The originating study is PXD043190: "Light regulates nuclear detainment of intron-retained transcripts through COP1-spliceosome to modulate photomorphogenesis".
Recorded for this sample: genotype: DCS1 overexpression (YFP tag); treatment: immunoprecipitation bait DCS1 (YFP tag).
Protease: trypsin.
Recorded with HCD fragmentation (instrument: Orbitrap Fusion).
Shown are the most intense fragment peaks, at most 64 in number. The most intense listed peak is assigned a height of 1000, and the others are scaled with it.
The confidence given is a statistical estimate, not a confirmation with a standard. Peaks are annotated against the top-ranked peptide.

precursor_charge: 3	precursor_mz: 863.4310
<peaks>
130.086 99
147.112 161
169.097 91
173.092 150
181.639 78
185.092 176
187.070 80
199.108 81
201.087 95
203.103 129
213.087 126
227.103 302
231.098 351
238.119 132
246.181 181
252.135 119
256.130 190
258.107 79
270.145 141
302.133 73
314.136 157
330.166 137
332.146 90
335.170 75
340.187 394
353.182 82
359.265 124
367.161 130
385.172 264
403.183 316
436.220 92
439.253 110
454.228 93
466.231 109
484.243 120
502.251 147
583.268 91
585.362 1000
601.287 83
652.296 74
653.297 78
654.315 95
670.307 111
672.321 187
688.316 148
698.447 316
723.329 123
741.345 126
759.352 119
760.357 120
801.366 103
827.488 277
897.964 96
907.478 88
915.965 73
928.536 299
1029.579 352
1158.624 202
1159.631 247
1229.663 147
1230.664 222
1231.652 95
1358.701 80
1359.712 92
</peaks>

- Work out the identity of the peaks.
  {"y1 +K": 147.112, "y2 +V": 246.181, "y3 +I": 359.265, "y5 +PE": 585.362, "y6 +L": 698.447, "y7 +E": 827.488, "y8 +T": 928.536, "y9 +T": 1029.579, "y10 +E": 1158.624, "y11 +A": 1229.663, "y12 +E": 1358.701, "b2 +AT": 173.092, "b4 +TE": 403.183, "b5 +V": 502.251, "b7 +GE": 688.316, "b8 +A": 759.352, "y1-17": 130.086, "b3-18": 256.130, "b4-18": 385.172, "b5-18": 484.243, "b7-18": 670.307, "b8-18": 741.345, "int(AP)": 169.097, "int(TT-18)": 185.092, "int(GE)": 187.070, "int(PE-28)": 199.108, "int(EA)": 201.087, "int(TT)": 203.103, "int(TE-18)": 213.087, "int(PE)": 227.103, "int(TE)": 231.098, "int(PAT-18)": 252.135, "int(GEA)": 258.107, "int(PAT)": 270.145, "int(TEA)": 302.133, "int(TTE-18)": 314.136, "int(TEV)": 330.166, "int(TTE)": 332.146, "int(ELP)": 340.187, "int(PEIV)": 439.253, "int(PATTTE)": 601.287, "y10 M+1": 1159.631, "y11 M+1": 1230.664, "y12 M+1": 1359.712}

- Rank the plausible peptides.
  ATTEVGEAPATTTEAETTELPEIVK
Est. probability: 99%